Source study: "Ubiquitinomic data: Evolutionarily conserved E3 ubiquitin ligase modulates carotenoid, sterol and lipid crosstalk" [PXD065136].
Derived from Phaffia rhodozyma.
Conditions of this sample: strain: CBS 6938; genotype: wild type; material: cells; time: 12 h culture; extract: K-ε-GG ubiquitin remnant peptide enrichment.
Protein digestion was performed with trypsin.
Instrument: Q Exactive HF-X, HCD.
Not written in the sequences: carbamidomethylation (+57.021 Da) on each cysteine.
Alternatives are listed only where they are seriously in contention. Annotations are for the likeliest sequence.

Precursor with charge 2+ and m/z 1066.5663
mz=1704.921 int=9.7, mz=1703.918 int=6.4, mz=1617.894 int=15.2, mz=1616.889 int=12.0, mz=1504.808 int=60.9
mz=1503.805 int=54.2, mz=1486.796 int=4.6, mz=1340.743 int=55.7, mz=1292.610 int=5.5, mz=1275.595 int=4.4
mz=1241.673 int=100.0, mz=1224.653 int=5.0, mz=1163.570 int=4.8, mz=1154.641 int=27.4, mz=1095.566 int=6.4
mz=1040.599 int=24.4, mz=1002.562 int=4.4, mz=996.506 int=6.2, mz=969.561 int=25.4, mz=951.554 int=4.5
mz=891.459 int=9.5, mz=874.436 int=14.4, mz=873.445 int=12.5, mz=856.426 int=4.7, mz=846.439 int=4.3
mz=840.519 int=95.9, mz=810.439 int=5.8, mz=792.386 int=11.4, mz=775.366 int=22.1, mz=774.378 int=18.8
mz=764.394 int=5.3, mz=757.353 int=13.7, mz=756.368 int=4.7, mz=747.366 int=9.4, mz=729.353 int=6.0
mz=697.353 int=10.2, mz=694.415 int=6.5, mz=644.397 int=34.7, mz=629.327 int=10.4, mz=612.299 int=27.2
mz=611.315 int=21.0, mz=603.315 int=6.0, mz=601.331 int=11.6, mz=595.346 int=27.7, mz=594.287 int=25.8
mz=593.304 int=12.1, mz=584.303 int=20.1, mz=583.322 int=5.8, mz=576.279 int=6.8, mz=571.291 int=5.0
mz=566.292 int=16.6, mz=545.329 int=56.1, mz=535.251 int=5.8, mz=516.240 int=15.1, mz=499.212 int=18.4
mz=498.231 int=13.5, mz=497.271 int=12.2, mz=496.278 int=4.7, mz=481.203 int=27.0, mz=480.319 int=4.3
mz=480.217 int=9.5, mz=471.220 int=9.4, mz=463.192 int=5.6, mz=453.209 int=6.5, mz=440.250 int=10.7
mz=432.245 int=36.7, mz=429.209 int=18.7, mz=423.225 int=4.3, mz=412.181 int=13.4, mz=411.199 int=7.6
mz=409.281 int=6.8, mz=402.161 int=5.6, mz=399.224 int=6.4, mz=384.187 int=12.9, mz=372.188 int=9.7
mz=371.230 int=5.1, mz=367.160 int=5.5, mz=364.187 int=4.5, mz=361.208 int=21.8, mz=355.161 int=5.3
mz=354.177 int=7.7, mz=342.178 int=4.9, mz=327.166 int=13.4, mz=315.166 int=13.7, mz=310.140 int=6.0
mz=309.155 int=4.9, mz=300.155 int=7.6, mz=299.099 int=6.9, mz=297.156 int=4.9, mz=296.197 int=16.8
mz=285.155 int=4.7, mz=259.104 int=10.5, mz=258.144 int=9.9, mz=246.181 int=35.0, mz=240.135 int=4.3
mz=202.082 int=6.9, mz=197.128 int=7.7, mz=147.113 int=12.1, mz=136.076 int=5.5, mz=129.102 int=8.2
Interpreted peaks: 147.113 (y1), 246.181 (y2), 361.208 (y3), 432.245 (y4), 545.329 (y5), 644.397 (y6), 840.519 (y8), 969.561 (y9), 1040.599 (y10), 1154.641 (y11), 1241.673 (y12), 1340.743 (y13), 1503.805 (y14), 1616.889 (y15), 1703.918 (y16), 258.144 (b3), 315.166 (b4), 429.209 (b5), 516.240 (b6), 629.327 (b7), 792.386 (b8), 891.459 (b9), 1163.570 (b12), 1292.610 (b13), 129.102 (y1-H2O), 951.554 (y9-H2O), 1224.653 (y12-NH3), 240.135 (b3-H2O), 297.156 (b4-H2O), 411.199 (b5-H2O), 412.181 (b5-NH3), 498.231 (b6-H2O), 499.212 (b6-NH3), 611.315 (b7-H2O), 612.299 (b7-NH3), 774.378 (b8-H2O), 775.366 (b8-NH3), 873.445 (b9-H2O), 874.436 (b9-NH3), 1275.595 (b13-NH3), 601.331 (a7), 764.394 (a8), 197.128 (PV internal), 202.082 (NS internal), 259.104 (GNS internal), 285.155 (LGN internal), 296.197 (PVV internal), 300.155 (LAD internal), 342.178 (GLGN internal), 364.187 (SLY internal), 372.188 (LGNS internal), 399.224 (VLAD internal), 402.161 (SNAE internal), 409.281 (PVVL internal), 480.319 (PVVLA internal), 595.346 (PVVLAD internal), 136.076 (immonium Y), 1504.808 (y14+i), 1617.894 (y15+i), 1704.921 (y16+i)
Call: SGLGNSLYVSNAEPVVLADVK [secure]
Mods: none
Theoretical neutral mass: 2131.1161 Da
Error: +0.9 ppm
Intensity explained: 76%
Protein match: Cytochrome b-c1 complex subunit 2, mitochondrial (A0A0F7SJD9)
Protein positions: 166-186
Neutral mass: 2131.118 Da